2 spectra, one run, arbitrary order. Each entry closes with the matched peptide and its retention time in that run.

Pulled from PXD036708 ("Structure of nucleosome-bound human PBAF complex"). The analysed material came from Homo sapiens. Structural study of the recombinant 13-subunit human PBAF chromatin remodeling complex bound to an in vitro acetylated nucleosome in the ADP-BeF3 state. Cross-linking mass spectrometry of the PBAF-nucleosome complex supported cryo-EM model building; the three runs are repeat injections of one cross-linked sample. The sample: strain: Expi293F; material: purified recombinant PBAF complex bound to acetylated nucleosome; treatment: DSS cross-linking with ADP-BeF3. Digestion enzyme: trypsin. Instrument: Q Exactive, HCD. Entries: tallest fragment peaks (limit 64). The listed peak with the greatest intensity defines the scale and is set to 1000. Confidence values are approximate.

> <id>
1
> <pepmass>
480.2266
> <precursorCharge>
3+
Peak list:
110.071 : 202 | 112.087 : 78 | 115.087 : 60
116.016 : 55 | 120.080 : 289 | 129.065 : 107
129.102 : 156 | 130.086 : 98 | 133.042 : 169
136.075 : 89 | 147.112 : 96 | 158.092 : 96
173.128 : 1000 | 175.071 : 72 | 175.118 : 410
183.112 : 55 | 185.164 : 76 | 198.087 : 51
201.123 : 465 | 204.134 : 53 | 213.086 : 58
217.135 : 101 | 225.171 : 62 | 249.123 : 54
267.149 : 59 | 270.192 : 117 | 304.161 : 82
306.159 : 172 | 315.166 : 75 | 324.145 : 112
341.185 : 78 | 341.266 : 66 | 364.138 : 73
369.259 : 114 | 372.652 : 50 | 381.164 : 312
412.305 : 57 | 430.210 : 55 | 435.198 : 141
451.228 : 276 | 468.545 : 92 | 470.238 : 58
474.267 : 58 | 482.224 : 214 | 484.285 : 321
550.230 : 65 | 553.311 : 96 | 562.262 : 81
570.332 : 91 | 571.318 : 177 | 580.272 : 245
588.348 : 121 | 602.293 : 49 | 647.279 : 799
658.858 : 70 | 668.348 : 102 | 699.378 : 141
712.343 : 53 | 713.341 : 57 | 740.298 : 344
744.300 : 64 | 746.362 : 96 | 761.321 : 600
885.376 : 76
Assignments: {"112.087": "imm(R-NH3)", "120.080": "imm(F)", "133.042": "imm(C(cam))", "158.092": "y1-NH3", "175.118": "y1", "270.192": "b2", "304.161": "y2", "341.185": "b6-H2O²⁺", "341.266": "a3", "369.259": "b3", "430.210": "b7²⁺", "451.228": "y3", "484.285": "b4", "553.311": "b5-H2O", "562.262": "y4-H2O", "571.318": "b5", "580.272": "y4", "699.378": "b6", "740.298": "y5"}
Suggested sequence: RLVN(deam)SQC(cam)EFER, almost certain, 99%
Elution time: 23.5 minutes

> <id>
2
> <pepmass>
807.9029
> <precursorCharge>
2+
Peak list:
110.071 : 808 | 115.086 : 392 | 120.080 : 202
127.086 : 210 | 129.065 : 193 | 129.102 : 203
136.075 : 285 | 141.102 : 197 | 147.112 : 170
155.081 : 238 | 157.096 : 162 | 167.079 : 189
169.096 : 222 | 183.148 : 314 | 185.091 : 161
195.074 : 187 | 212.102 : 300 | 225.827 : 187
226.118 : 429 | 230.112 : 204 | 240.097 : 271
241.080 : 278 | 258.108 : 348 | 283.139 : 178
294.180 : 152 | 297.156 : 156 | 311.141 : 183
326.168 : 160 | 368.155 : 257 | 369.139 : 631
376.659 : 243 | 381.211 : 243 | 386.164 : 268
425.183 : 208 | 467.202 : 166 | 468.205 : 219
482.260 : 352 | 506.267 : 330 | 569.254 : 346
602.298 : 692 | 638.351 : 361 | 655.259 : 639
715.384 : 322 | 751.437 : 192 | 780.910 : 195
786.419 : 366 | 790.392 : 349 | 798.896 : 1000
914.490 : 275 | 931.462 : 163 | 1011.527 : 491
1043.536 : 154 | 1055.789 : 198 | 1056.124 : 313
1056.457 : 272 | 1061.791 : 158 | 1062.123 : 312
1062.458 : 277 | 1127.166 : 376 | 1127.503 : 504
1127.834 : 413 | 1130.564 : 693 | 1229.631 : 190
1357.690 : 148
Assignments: {"120.080": "imm(F)", "129.102": "y1-H2O", "136.075": "imm(Y)", "147.112": "y1", "230.112": "a2", "240.097": "b2-H2O", "241.080": "b2-NH3", "258.108": "b2", "294.180": "y2", "368.155": "b3-H2O", "369.139": "b3-NH3", "381.211": "y3", "386.164": "b3", "468.205": "b4-NH3", "482.260": "y4", "638.351": "y6", "751.437": "y7", "798.896": "parent-H2O²⁺", "914.490": "y8", "1043.536": "y9", "1130.564": "y10", "1229.631": "y11", "1357.690": "y12"}
Suggested sequence: QEQVSEYLGVTSFK, almost certain, 99%
Elution time: 66.5 minutes